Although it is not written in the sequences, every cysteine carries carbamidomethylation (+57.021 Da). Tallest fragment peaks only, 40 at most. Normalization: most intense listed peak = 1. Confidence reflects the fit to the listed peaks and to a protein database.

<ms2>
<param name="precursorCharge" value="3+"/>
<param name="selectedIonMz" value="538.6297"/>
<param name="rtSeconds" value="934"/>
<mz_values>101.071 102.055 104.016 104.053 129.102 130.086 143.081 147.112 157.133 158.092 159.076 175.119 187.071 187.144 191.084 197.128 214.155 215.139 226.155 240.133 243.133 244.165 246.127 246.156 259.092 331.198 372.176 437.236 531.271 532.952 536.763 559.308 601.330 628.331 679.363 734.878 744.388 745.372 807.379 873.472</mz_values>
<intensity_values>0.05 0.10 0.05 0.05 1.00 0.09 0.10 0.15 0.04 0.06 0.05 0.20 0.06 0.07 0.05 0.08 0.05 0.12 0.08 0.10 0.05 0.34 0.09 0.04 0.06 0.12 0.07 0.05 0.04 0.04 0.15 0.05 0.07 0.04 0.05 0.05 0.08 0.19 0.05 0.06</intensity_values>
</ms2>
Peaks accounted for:
147.112,y1
244.165,y2
331.198,y3
559.308,y5
745.372,y7
873.472,y8
437.236,y8++
679.363,y12++
628.331,b5
129.102,y1-H2O
130.086,y1-NH3
226.155,y2-H2O
734.878,y13-NH3++
240.133,b2-NH3
532.952,parent-NH3+++
372.176,IEE internal
101.071,Imm-Q
102.055,Imm-E
ID: KQIEELKGQ(deam)EVSPK, very high
Mods: deamidation on Q9; Chemical formula: C70H120N18O25; Precursor error: +0.0 ppm; Order taken from the database: K1-Q2, I3-E5, G8-Q9, E10-V11

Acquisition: The sample was taken from Homo sapiens. Digest: trypsin. Fragmented by HCD.